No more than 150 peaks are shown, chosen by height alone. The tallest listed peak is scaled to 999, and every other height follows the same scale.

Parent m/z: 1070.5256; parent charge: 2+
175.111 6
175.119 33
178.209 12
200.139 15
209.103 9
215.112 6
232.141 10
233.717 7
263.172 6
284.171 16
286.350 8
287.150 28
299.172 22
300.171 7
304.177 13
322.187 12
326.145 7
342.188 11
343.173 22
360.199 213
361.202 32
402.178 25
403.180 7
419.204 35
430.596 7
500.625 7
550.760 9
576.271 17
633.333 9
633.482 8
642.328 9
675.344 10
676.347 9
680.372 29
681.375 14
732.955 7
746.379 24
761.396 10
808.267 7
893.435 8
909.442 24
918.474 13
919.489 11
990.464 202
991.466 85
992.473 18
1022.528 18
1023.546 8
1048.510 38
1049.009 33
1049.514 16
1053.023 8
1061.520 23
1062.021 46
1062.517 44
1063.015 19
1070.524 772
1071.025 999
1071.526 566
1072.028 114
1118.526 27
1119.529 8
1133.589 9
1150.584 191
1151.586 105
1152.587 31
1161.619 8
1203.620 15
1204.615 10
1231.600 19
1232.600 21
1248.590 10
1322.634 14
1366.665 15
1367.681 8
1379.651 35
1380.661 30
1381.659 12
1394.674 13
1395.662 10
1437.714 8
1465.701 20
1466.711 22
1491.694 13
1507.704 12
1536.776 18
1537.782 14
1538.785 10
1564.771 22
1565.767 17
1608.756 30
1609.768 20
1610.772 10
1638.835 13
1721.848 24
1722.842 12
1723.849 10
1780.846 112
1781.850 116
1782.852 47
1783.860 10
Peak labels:
y1: 175.119
y2: 232.141
y3: 360.199
y5: 576.271
y6: 675.344
y7: 746.379
y8: 909.442
y9: 1022.528
y11: 1150.584
y13: 1322.634
y14: 1379.651
y15: 1507.704
y16: 1608.756
y17: 1721.848
b2: 304.177
b3: 419.204
b5: 633.333
b6: 761.396
b9: 990.464
b11: 1118.526
b12: 1231.600
b13: 1394.674
b14: 1465.701
b15: 1564.771
b17: 1780.846
y2-NH3: 215.112
y3-H2O: 342.188
y3-NH3: 343.173
y12-NH3: 1248.590
b2-NH3: 287.150
b3-NH3: 402.178
b11-H2O²⁺: 550.760
a14: 1437.714
a15: 1536.776
precursor-H2O²⁺: 1061.520
precursor-NH3²⁺: 1062.021
precursor²⁺: 1070.524
y3+i: 361.202
b3-NH3+i: 403.180
b9+i: 991.466
b9+2i: 992.473
precursor-NH3²⁺+i: 1062.517
precursor-NH3²⁺+2i: 1063.015
precursor²⁺+i: 1071.025
precursor²⁺+2i: 1071.526
precursor²⁺+3i: 1072.028
b11+i: 1119.529
y11+i: 1151.586
y11+2i: 1152.587
b12+i: 1232.600
y14+i: 1380.661
y14+2i: 1381.659
b14+i: 1466.711
a15+i: 1537.782
a15+2i: 1538.785
b15+i: 1565.767
y16+i: 1609.768
y16+2i: 1610.772
y17+i: 1722.842
y17+2i: 1723.849
b17+i: 1781.850
b17+2i: 1782.852
b17+3i: 1783.860
Possible peptides: {"FRDITQGGDGALYAVTDQGR": "near certain"}
Modifications: none | Error: +1.0 ppm | Explained intensity: 91% | Organism: Flavobacterium johnsoniae | Observed mass: 2139.037 Da

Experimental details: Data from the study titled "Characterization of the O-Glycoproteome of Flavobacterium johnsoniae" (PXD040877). organism=Flavobacterium johnsoniae UW101. Conditions of this sample: strain: UW101; extract: SDS-PAGE gel bands, trypsin digest. Protease used: trypsin. Acquisition instrument: Orbitrap Fusion Lumos.